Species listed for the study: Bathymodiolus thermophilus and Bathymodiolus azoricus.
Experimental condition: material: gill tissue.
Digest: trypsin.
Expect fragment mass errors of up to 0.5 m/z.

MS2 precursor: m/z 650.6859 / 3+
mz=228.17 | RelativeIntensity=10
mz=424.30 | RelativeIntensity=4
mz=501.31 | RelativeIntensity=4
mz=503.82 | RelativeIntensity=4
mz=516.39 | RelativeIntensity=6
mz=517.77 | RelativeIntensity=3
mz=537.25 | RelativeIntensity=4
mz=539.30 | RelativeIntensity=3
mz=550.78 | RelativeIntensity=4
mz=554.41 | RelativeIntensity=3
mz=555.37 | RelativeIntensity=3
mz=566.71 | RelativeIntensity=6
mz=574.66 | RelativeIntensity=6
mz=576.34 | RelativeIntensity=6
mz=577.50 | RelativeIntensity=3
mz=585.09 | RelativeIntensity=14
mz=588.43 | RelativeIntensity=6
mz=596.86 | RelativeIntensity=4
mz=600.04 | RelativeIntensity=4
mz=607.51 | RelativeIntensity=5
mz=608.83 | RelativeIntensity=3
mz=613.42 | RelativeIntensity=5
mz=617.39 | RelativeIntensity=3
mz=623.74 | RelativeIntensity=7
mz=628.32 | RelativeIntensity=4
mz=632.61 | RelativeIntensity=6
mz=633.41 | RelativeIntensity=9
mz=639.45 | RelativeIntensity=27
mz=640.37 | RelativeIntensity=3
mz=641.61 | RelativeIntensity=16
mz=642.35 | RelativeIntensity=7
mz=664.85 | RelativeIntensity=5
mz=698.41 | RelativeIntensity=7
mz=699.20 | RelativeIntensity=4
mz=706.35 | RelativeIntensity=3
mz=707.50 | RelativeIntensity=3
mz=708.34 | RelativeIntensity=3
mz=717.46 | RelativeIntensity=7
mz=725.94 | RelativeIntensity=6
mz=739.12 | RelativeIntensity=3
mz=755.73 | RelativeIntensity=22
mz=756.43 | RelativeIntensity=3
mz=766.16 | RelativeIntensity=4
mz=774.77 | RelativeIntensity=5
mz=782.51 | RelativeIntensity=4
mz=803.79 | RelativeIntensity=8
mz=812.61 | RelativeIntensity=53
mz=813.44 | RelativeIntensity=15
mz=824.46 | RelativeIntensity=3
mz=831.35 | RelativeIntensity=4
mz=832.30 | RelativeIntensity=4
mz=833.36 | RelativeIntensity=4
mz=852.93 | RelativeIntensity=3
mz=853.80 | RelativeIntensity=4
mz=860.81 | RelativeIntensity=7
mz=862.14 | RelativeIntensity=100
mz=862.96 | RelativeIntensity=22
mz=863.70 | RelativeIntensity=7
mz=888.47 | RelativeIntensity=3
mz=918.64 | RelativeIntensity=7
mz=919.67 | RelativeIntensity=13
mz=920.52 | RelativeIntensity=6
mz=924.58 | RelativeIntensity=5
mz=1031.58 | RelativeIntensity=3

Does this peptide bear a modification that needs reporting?
No reportable modification.

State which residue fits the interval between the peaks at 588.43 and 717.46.
A gap of 129.03 fits glutamate (E), residue mass 129.04.

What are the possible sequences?
#1 LNVNDLLHISNESNVLR (99%)

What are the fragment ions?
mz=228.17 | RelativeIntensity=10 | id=b2
mz=424.30 | RelativeIntensity=4 | id=b4-NH3
mz=501.31 | RelativeIntensity=4 | id=y4
mz=503.82 | RelativeIntensity=4 | id=?
mz=516.39 | RelativeIntensity=6 | id=y9++
mz=517.77 | RelativeIntensity=3 | id=?
mz=537.25 | RelativeIntensity=4 | id=?
mz=539.30 | RelativeIntensity=3 | id=b5-NH3
mz=550.78 | RelativeIntensity=4 | id=?
mz=554.41 | RelativeIntensity=3 | id=?
mz=555.37 | RelativeIntensity=3 | id=?
mz=566.71 | RelativeIntensity=6 | id=?
mz=574.66 | RelativeIntensity=6 | id=?
mz=576.34 | RelativeIntensity=6 | id=?
mz=577.50 | RelativeIntensity=3 | id=?
mz=585.09 | RelativeIntensity=14 | id=y10++
mz=588.43 | RelativeIntensity=6 | id=y5
mz=596.86 | RelativeIntensity=4 | id=?
mz=600.04 | RelativeIntensity=4 | id=?
mz=607.51 | RelativeIntensity=5 | id=?
mz=608.83 | RelativeIntensity=3 | id=?
mz=613.42 | RelativeIntensity=5 | id=?
mz=617.39 | RelativeIntensity=3 | id=b11++
mz=623.74 | RelativeIntensity=7 | id=?
mz=628.32 | RelativeIntensity=4 | id=?
mz=632.61 | RelativeIntensity=6 | id=?
mz=633.41 | RelativeIntensity=9 | id=?
mz=639.45 | RelativeIntensity=27 | id=?
mz=640.37 | RelativeIntensity=3 | id=?
mz=641.61 | RelativeIntensity=16 | id=y11++
mz=642.35 | RelativeIntensity=7 | id=?
mz=664.85 | RelativeIntensity=5 | id=?
mz=698.41 | RelativeIntensity=7 | id=?
mz=699.20 | RelativeIntensity=4 | id=?
mz=706.35 | RelativeIntensity=3 | id=?
mz=707.50 | RelativeIntensity=3 | id=?
mz=708.34 | RelativeIntensity=3 | id=?
mz=717.46 | RelativeIntensity=7 | id=y6
mz=725.94 | RelativeIntensity=6 | id=?
mz=739.12 | RelativeIntensity=3 | id=?
mz=755.73 | RelativeIntensity=22 | id=y13++
mz=756.43 | RelativeIntensity=3 | id=?
mz=766.16 | RelativeIntensity=4 | id=?
mz=774.77 | RelativeIntensity=5 | id=?
mz=782.51 | RelativeIntensity=4 | id=?
mz=803.79 | RelativeIntensity=8 | id=?
mz=812.61 | RelativeIntensity=53 | id=y14++
mz=813.44 | RelativeIntensity=15 | id=?
mz=824.46 | RelativeIntensity=3 | id=?
mz=831.35 | RelativeIntensity=4 | id=?
mz=832.30 | RelativeIntensity=4 | id=?
mz=833.36 | RelativeIntensity=4 | id=?
mz=852.93 | RelativeIntensity=3 | id=?
mz=853.80 | RelativeIntensity=4 | id=?
mz=860.81 | RelativeIntensity=7 | id=?
mz=862.14 | RelativeIntensity=100 | id=y15++
mz=862.96 | RelativeIntensity=22 | id=?
mz=863.70 | RelativeIntensity=7 | id=?
mz=888.47 | RelativeIntensity=3 | id=?
mz=918.64 | RelativeIntensity=7 | id=?
mz=919.67 | RelativeIntensity=13 | id=?
mz=920.52 | RelativeIntensity=6 | id=?
mz=924.58 | RelativeIntensity=5 | id=?
mz=1031.58 | RelativeIntensity=3 | id=y9

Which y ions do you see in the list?
y4, y5, y6, y9, y10, y11, y13, y14 and y15.

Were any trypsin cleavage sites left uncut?
No, none.